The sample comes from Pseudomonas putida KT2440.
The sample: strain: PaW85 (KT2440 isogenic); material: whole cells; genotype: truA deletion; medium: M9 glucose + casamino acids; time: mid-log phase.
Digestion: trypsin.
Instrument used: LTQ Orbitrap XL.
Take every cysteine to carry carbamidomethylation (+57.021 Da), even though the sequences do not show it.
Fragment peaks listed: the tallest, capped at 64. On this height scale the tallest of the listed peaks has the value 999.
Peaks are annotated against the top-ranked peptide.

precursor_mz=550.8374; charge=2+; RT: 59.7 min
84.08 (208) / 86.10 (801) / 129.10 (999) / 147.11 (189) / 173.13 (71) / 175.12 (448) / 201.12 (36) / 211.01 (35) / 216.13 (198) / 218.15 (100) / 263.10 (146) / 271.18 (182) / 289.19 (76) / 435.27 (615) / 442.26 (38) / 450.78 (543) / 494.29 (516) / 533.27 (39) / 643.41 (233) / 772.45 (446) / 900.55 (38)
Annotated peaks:
- 84.08: K-NH3 immonium
- 86.10: L/I immonium
- 129.10: y1-H2O
- 147.11: y1
- 173.13: a2
- 201.12: b2
- 216.13: internal SK
- 218.15: y2
- 271.18: y3-H2O
- 289.19: y3
- 442.26: b8 2+
- 450.78: y8 2+
- 494.29: y9 2+
- 643.41: y6
- 772.45: y7
- 900.55: y8
Best candidate: LSKEIQIAAK
Match confidence: secure, 99%
Runners-up: -
Chemical formula: C49H89N13O15; Monoisotopic mass: 1099.6601 Da; Intensity explained: 78%; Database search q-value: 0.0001; Protein match: Probable transcriptional regulatory protein PP_2550 (PP_2550, Q88JU7); Location: 24-33; Residues whose order the peaks leave open: I5-I7